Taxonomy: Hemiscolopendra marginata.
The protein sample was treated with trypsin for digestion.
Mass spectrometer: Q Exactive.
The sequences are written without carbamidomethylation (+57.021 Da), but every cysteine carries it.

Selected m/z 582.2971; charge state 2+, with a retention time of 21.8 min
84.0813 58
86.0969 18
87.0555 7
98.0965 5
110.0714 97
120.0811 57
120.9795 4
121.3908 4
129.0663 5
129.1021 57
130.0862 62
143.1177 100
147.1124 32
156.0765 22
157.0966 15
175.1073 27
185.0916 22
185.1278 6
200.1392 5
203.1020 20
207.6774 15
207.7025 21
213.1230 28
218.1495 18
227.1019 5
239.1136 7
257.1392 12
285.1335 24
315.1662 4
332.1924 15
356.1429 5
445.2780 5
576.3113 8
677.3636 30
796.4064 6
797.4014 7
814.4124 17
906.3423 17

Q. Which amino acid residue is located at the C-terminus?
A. Residue: lysine (K).

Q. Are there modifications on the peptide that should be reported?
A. Modifications to report: none.

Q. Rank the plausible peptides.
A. TTFHTMLNAK
Confidence: very high, 99%

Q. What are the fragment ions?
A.
84.0813 → immonium K-NH3
86.0969 → immonium L/I
87.0555 → immonium N
110.0714 → immonium H
120.0811 → immonium F
129.1021 → y1-H2O
130.0862 → y1-NH3
147.1124 → y1
175.1073 → a2
185.0916 → b2-H2O
200.1392 → y2-H2O
203.1020 → b2
218.1495 → y2
239.1136 → int. HT
257.1392 → int. FH-CO
285.1335 → int. FH
315.1662 → y3-NH3
332.1924 → y3
445.2780 → y4
576.3113 → y5
677.3636 → y6
796.4064 → y7-H2O
797.4014 → y7-NH3

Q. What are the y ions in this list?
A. y1, y2, y3, y4, y5 and y6.

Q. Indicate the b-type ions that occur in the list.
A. b2.